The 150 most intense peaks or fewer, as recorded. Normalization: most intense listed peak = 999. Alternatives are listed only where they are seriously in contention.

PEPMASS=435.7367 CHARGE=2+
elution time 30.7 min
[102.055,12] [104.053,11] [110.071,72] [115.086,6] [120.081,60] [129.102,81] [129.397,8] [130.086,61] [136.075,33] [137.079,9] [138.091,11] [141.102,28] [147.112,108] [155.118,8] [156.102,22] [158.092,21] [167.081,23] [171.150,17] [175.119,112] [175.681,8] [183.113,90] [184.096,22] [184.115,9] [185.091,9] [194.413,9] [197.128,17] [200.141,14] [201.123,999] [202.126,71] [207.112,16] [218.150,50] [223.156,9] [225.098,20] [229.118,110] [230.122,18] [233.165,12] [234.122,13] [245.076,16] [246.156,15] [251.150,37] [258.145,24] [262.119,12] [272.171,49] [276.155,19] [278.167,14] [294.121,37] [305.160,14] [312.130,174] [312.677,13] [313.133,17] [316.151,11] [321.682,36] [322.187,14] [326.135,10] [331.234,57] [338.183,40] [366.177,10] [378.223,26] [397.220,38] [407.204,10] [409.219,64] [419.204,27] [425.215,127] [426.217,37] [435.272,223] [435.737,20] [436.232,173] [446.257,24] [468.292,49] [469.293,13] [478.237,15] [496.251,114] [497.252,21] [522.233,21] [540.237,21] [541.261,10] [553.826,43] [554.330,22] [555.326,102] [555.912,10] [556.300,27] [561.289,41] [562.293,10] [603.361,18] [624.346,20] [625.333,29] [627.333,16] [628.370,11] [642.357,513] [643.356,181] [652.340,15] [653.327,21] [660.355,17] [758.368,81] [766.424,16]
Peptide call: DLSSHLAK (99%)
Modified residues: none; Bonds covered: 7 of 7
Ions assigned: a2 (201.123) | y6 (642.357) | y6 iso1 (643.356) | int SSH (312.130) | int LSSH (425.215) | b2 (229.118) | y1 (147.112) | y5 (555.326) | y1-18 (129.102) | H immonium (110.071) | a2 iso1 (202.126) | int SHLA (409.219) | y1-17 (130.086) | y3 (331.234) | y2 (218.150) | y4 (468.292) | int SHL (338.183) | int LSSH iso1 (426.217) | int SSH-18 (294.121) | int HL (251.150) | y6^2 (321.682) | y6-17 (625.333) | y7^2 (378.223) | b5-18 (522.233) | b5 (540.237) | b6 (653.327) | y6-18 (624.346) | parent^2 (435.737) | int SH (225.098) | b2 iso1 (230.122) | int SSH iso1 (313.133) | y5^2 (278.167) | y2-18 (200.141) | int HLA (322.187) | y4 iso1 (469.293) | y6-18^2 (312.677) | b3 (316.151) | int HL-28 (223.156)

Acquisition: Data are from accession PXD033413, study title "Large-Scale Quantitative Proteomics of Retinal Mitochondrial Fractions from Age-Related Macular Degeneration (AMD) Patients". The sample under study is from Homo sapiens. Conditions of this sample: material: retinal pigment epithelium, organelle-enriched fraction; clinical group: no AMD (Minnesota Grading System stage 1). The digest was prepared with trypsin. Instrument used: Orbitrap Fusion Lumos.